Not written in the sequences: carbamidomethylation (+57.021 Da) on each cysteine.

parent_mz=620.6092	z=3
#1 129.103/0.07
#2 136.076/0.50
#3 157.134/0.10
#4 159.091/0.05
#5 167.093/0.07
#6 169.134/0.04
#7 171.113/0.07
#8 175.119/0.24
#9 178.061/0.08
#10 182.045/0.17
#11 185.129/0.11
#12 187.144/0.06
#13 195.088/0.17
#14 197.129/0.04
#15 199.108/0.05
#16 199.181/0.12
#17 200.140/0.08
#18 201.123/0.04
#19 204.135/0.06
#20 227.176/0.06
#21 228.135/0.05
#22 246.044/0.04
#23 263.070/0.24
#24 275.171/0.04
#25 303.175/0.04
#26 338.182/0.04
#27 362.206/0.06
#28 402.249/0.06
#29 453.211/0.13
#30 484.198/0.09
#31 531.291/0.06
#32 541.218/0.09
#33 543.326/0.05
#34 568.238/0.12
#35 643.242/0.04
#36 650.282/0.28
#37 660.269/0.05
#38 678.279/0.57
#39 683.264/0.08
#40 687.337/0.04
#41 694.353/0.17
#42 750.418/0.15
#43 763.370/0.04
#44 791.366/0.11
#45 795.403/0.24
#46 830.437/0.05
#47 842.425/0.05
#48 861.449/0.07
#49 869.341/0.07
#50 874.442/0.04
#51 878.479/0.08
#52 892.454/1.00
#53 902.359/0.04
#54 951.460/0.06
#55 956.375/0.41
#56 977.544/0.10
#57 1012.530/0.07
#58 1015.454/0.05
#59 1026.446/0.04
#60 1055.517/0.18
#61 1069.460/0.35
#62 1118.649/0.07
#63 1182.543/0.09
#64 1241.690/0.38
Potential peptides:
1) GHSCVHIISWDDYDR (confidence 99%)
Modifications: only the fixed ones | Elemental formula: C80H114N24O26S | Calculated mass: 1858.8057 Da | Precursor mass error: +0.0 ppm | Share of listed intensity explained: 42% | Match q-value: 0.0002 | Protein match: Lysine--tRNA ligase (lysS, A0ABY3Z3N2) | Observed mass: 1858.806 Da
Fragment assignments:
| m/z | ion |
|---|---|
| 175.12 | y1 |
| 453.21 | y3 |
| 568.24 | y4 |
| 683.26 | y5 |
| 869.34 | y6 |
| 956.38 | y7 |
| 1069.46 | y8 |
| 1182.54 | y9 |
| 195.09 | b2 |
| 541.22 | b5 |
| 678.28 | b6 |
| 791.37 | b7 |
| 660.27 | b6-H2O |
| 167.09 | a2 |
| 650.28 | a6 |
| 763.37 | a7 |
| 484.20 | internal-HSCV |
| 136.08 | imm Y |
| 159.09 | imm W |

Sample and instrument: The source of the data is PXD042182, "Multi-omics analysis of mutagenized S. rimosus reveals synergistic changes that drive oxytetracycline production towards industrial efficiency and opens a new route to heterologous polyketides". organism=Streptomyces rimosus subsp. rimosus. Experimental condition: material: cells. Proteins were digested with trypsin. Instrument of acquisition: Q Exactive HF. Multiply charged fragments may be listed at their singly charged m/z, since the data were charge-deconvoluted.